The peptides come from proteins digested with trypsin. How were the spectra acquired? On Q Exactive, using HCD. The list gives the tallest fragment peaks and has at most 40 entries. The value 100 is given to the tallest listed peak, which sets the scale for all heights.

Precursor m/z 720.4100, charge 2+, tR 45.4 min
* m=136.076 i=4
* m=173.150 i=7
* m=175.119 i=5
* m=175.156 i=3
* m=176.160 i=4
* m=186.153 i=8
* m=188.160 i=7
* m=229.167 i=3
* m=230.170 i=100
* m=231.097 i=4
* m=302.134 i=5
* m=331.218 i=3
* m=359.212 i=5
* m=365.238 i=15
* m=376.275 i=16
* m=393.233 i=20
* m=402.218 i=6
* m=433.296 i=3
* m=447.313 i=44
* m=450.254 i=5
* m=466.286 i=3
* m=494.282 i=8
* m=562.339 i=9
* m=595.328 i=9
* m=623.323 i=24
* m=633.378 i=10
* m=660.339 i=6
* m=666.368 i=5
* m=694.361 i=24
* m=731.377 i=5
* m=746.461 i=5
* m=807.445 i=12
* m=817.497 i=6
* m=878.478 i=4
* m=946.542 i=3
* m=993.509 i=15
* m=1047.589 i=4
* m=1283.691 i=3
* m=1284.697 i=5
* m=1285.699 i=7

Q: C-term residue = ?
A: K (lysine).

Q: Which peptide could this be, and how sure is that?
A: [+229.1629]-YTEALADAK[+229.1629] (confidence 0.99)

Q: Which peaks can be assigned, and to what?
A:
  376.28 y1
  447.31 y2
  562.34 y3
  633.38 y4
  746.46 y5
  817.50 y6
  946.54 y7
  1047.59 y8
  393.23 b1
  494.28 b2
  623.32 b3
  694.36 b4
  807.45 b5
  878.48 b6
  993.51 b7
  365.24 a1
  466.29 a2
  595.33 a3
  666.37 a4
  231.10 internal TE
  302.13 internal TEA
  136.08 immonium Y
  230.17 cleaved tag

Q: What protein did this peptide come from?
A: Hsp70-Hsp90 organizing protein 2 (KIW84_025240, A0A9D4YIN8, Pisum sativum), residues 52 to 60.

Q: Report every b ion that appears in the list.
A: b1, b2, b3, b4, b5, b6 and b7.

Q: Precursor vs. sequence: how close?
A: Against the calculated m/z of 720.4109, the error is -1.3 ppm.

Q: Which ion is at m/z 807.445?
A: Ion: b5. m/z: 807.445. Corresponds to the first 5 residues (YTEAL), charge 1+.